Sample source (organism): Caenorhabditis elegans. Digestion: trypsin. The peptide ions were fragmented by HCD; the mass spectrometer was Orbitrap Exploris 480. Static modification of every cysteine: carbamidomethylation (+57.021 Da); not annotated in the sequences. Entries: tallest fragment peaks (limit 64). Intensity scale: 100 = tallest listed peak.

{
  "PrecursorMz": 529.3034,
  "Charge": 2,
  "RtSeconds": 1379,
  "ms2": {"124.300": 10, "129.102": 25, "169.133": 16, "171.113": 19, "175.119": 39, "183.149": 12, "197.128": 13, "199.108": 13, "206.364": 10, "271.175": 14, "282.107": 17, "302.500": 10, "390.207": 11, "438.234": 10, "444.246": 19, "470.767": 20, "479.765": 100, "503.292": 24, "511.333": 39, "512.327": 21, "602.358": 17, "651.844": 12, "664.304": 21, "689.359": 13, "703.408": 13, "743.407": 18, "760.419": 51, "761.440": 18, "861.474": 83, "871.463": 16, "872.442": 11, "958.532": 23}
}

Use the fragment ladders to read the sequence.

The precursor sits at m/z 529.3034 with charge 2+, so the neutral mass is 1056.592 Da.

y ladder, read from the C-terminal end, beginning with water plus a proton (19.018):
y1 175.119: +156.101 = R
y3 390.207: +215.088 = possibly N + T, or Q + S (order not shown)
y4 503.292: +113.085 = L/I
y5 602.358: +99.066 = V
y6 703.408: +101.050 = T
y7 760.419: +57.011 = G
y8 861.474: +101.055 = T
y9 958.532: +97.058 = P
Last y ion to MH+: 99.07 = V

Together the steps give VPTGTVL(215.088 Da)R, with each open stretch written as its mass. L = Leu or Ile.

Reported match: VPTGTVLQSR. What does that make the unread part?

215.088 Da is QS, whose residues add up to 215.091.
Whole peptide: calculated 1056.593 Da, measured 1056.592.

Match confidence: 99%
Ions assigned: a2 (169.133), int PT-CO (171.113), y1 (175.119), b2 (197.128), int PT (199.108), y3 (390.207), b5-H2O (438.234), y9-H2O^2 (470.767), y9^2 (479.765), y4 (503.292), y5 (602.358), y6 (703.408), y7-NH3 (743.407), y7 (760.419), y8 (861.474), y9 (958.532)